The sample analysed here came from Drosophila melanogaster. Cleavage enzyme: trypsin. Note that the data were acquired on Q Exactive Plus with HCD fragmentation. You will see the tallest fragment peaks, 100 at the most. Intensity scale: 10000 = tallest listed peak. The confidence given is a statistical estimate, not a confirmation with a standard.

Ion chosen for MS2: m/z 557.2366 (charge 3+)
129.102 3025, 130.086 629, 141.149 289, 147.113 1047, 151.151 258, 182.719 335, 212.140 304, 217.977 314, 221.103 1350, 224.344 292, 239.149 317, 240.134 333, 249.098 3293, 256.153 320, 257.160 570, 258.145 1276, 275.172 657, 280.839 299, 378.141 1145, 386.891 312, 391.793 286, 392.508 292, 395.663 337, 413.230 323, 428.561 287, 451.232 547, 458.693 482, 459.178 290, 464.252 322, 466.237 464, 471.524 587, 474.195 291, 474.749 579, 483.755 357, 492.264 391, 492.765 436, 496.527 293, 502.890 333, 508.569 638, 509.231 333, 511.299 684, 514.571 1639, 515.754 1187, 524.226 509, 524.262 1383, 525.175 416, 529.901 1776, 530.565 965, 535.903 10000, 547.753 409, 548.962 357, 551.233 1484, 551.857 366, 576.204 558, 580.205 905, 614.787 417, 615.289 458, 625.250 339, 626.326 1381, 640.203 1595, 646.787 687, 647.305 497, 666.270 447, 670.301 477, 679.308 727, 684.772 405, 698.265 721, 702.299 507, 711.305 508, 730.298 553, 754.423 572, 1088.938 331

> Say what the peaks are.
ion	m/z
y1 +K	147.11
y2 +Q	275.17
y4 +VH	511.30
y4++	256.15
y5 +D	626.33
y6 +K	754.42
y7++ +M[+15.9949]	451.23
y8++ +E	515.75
y10++ +M[+15.9949]D	646.79
y11++ +E	711.31
b2 +[-17.0265]-QH	249.10
b3 +E	378.14
b4 +M[+15.9949]	525.18
b5 +D	640.20
b9++	580.21
b11++ +VH	698.27
y1-H2O	129.10
y1-NH3	130.09
y2-H2O	257.16
y2-NH3	258.15
y8-CH4SO++	483.76
y10-CH4SO++	614.79
y11-CH4SO++	679.31
y11-H2O++	702.30
b5-CH4SO	576.20
a2	221.10
p-CH4SO+++	535.90
p-H2O+++	551.23
y10-CH4SO++ iso1	615.29

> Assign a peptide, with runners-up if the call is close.
[-17.0265]-QHEM[+15.9949]DEM[+15.9949]KDVHQK
Est. probability: 99%

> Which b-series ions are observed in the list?
b2, b3, b4, b5, b9 and b11.

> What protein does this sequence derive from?
Kinesin heavy chain (Khc, P17210), residues 748 to 760.